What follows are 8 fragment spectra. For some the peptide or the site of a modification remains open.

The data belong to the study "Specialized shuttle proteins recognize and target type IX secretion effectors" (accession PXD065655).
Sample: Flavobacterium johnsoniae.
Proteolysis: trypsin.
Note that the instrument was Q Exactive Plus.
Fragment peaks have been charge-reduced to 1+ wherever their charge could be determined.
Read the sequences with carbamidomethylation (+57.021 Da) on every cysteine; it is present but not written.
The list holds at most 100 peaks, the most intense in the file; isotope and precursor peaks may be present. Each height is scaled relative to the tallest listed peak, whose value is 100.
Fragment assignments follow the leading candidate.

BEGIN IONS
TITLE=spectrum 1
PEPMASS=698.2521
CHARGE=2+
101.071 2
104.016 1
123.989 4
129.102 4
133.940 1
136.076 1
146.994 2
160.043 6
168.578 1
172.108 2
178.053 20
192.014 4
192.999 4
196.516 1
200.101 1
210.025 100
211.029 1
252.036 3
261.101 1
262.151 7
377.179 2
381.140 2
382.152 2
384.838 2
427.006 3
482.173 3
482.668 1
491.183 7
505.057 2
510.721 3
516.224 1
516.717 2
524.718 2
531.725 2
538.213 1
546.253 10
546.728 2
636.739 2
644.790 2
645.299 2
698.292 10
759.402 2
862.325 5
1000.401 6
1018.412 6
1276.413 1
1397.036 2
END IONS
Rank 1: not identified

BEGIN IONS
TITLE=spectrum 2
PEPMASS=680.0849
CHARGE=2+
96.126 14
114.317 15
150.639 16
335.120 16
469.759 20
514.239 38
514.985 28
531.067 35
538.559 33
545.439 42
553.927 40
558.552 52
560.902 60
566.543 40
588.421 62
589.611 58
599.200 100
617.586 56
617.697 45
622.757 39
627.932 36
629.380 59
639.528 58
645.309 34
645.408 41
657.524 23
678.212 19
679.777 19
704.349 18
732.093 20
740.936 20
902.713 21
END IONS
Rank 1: no reliable match

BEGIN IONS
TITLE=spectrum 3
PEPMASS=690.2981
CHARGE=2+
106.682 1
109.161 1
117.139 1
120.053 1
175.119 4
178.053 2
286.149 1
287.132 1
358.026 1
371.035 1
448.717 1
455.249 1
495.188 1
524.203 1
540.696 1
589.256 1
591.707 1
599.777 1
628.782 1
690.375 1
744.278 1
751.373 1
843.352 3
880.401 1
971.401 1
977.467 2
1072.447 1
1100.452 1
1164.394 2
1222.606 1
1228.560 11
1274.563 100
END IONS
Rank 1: unknown

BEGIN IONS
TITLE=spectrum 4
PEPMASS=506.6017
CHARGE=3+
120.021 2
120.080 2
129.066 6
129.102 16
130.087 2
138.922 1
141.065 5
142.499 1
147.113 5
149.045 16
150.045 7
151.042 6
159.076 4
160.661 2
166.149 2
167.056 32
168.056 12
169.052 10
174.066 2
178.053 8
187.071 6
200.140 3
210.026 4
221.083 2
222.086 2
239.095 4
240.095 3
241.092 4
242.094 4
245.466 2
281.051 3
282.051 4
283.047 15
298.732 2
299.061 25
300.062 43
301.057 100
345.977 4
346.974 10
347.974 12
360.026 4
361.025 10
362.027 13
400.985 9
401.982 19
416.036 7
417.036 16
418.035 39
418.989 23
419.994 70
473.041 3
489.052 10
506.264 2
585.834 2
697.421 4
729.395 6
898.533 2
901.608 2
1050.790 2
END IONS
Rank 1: unidentified

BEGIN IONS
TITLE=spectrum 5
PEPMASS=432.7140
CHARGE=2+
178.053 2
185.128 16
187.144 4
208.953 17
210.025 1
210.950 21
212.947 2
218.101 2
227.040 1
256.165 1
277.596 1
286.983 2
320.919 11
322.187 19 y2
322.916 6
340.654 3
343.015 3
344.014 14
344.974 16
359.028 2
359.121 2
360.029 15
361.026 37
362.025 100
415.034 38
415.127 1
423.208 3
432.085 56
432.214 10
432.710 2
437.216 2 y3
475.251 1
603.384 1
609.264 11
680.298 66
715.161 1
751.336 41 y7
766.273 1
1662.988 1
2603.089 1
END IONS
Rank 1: LEGGADFR
Assignment confidence: tentative
Other contenders: none found

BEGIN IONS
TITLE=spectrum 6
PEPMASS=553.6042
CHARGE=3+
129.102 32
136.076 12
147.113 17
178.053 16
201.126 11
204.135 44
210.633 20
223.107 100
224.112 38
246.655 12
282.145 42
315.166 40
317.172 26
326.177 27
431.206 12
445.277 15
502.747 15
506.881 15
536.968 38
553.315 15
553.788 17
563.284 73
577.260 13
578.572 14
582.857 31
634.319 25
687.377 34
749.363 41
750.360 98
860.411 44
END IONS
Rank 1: none found

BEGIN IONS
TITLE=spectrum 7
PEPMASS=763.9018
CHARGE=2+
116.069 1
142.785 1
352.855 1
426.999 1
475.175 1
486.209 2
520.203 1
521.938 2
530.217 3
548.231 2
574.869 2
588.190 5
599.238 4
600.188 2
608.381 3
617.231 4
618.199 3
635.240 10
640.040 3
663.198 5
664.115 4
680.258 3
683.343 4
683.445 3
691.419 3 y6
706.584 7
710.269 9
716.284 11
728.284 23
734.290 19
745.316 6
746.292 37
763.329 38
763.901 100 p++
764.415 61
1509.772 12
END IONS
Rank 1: KENDSVYFLKGAR
Assignment confidence: tentative
Other contenders: none found

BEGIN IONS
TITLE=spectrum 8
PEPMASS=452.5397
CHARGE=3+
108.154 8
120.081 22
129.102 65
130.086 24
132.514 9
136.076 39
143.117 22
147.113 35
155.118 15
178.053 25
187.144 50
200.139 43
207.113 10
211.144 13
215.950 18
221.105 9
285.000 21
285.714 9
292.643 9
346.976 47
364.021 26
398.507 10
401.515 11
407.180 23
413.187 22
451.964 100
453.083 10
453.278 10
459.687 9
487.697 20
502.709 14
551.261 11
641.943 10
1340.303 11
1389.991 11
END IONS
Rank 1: none found